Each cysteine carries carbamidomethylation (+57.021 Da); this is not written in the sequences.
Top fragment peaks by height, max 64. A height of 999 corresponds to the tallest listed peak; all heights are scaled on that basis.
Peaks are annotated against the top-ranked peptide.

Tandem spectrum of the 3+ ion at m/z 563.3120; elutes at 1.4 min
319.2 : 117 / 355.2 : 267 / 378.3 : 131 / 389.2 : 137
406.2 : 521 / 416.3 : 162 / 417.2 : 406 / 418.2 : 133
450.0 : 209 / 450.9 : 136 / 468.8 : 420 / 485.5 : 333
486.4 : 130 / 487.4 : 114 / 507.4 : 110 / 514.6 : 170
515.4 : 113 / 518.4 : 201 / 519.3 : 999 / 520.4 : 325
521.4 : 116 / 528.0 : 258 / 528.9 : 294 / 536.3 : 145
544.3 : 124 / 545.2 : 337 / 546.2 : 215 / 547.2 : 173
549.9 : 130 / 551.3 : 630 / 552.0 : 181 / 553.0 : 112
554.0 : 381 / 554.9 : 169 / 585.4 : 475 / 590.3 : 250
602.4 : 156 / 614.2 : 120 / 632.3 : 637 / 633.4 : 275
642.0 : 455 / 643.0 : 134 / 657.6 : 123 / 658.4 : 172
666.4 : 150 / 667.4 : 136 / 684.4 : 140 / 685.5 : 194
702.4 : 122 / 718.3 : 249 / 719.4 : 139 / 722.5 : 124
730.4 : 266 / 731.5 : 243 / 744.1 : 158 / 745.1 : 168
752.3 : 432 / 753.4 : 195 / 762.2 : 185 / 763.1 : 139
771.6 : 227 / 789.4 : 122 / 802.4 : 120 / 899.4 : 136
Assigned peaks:
  519.3 y5
  406.2 y4
  585.4 b11^2
  642.0 b12^2
  752.3 b7
  468.8 y9^2
  554.0 y11^2
  520.4 y5+i
  590.3 y6
  718.3 y7
  771.6 b15^2
  753.4 b7+i
  685.5 b13^2
  602.4 y12^2
  719.4 y7+i
  389.2 y4-NH3
  899.4 b8
  549.9 b10^2
  789.4 y8
  319.2 y3
Leading candidate: IQ(+0.98)ELPGIFAQALSTAK
Est. probability: 95%
Elemental formula: C77H126N18O24; Calculated monoisotopic mass: 1686.9192 Da; Mass error: -3.0 ppm; Share of listed intensity explained: 41%; Backbone bonds with an ion: 10 of 15; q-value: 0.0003; Stretches of unproven order: I1-L4, G6-I7, T14-A15

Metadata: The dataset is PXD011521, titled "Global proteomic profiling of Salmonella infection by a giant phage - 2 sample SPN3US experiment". Enzymatic digestion was performed using trypsin. Spectra were acquired on LTQ Orbitrap Velos. The fragment scans are low resolution (about ±0.5 m/z).